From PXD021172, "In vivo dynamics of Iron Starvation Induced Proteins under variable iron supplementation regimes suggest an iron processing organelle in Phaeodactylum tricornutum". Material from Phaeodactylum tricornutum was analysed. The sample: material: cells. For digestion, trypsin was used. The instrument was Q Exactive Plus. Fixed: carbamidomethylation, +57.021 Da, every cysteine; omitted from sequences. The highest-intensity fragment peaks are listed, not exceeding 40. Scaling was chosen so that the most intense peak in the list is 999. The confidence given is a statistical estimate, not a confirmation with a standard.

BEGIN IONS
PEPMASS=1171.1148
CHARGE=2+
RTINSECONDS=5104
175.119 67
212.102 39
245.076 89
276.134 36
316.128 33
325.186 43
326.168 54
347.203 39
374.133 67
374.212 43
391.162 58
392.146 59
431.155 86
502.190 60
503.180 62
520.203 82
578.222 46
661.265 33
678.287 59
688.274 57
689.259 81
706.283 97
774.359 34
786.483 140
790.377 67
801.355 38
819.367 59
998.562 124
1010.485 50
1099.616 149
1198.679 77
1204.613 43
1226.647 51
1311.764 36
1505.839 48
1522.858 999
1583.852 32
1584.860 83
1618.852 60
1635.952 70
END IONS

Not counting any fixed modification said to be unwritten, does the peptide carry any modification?
No, none.

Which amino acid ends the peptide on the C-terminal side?
R = arginine.

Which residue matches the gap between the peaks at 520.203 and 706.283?
Observed difference: 186.080. Matching residue: tryptophan (W). Residue mass: 186.079.

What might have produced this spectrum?
QFDEWIPNLVTPDNLLVTAR (confidence 99%)

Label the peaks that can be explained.
175.12: y1 | 212.10: int PN | 245.08: int DE | 276.13: b2 | 316.13: int EW | 325.19: int IPN | 347.20: y3 | 374.13: b3-NH3 | 391.16: b3 | 392.15: int FDE | 431.16: int DEW | 502.19: b4-H2O | 503.18: b4-NH3 | 520.20: b4 | 578.22: int FDEW | 678.29: a5 | 688.27: b5-H2O | 689.26: b5-NH3 | 706.28: b5 | 786.48: y7 | 801.36: b6-H2O | 819.37: b6 | 998.56: y9 | 1099.62: y10 | 1198.68: y11 | 1311.76: y12 | 1505.84: y14-NH3 | 1522.86: y14 | 1635.95: y15